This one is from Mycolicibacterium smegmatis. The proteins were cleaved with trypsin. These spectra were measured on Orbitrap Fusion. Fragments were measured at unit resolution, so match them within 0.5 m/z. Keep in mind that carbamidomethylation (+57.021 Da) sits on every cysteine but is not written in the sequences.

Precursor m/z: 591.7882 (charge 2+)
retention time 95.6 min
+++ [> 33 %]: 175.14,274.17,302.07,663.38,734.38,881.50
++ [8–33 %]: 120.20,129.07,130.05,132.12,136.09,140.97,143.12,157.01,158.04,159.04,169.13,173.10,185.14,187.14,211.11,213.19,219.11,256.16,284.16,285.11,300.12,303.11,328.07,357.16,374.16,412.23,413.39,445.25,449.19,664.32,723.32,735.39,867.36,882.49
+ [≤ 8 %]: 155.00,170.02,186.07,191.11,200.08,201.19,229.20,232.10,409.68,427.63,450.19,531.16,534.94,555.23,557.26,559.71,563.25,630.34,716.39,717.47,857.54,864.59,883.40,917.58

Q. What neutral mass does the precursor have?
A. Computed: 1181.562 Da. Method: (m/z − 1.00728) × 2.

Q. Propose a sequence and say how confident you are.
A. {"DWFAAFAAQR": 0.99}

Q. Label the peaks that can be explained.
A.
- 175.14: y1
- 374.16: y3
- 445.25: y4
- 663.38: y6
- 734.38: y7
- 881.50: y8
- 302.07: b2
- 449.19: b3
- 157.01: y1-H2O
- 357.16: y3-NH3
- 716.39: y7-H2O
- 284.16: b2-H2O
- 274.17: a2
- 563.25: a5
- 120.20: F immonium
- 159.04: W immonium
- 450.19: b3 M+1
- 664.32: y6 M+1
- 735.39: y7 M+1
- 882.49: y8 M+1

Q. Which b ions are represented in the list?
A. b2 and b3.

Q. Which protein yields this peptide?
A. N-carbamoyl-L-amino acid amidohydrolase (MSMEG_0819, A0QQN5), residues 38 to 47.

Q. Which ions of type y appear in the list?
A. y1, y3, y4, y6, y7 and y8.